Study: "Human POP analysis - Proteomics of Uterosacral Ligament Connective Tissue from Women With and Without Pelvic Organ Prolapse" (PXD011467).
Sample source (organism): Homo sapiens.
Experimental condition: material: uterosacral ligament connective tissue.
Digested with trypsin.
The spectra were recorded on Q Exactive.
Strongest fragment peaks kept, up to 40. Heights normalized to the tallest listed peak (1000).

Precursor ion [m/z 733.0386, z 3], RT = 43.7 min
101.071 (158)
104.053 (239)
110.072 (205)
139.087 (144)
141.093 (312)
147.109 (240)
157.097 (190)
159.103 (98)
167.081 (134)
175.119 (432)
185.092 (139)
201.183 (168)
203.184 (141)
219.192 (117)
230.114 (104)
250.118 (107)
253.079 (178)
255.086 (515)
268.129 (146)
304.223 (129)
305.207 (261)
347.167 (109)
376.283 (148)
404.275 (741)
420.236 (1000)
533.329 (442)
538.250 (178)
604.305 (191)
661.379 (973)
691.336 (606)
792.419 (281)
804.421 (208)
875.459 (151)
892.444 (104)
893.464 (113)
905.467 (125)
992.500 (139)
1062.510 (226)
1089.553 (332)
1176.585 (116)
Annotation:
b1	420.24
b3	661.38
y7	691.34
y1	175.12
y11	1089.55
b4	792.42
imm. M	104.05
y8	804.42
y6	604.31
internal-VG	157.10
imm. Q	101.07
b5-H2O	875.46
y10	992.50
internal-SP	185.09
internal-SP-H2O	167.08
y9	905.47
y12	1176.59
b5	893.46
y3	347.17
internal-TQ	230.11
Likeliest peptide: [+304.2054]-DIQMTQSPSTLSASVGDR
Conf.: 99%
Competing matches: none
Modified residues: an iTRAQ 8-plex tag on the N-terminus; Formula: C83[13C]7H153N26[15N]O34S; Monoisotopic mass: 2196.0999 Da; Error: -2.7 ppm; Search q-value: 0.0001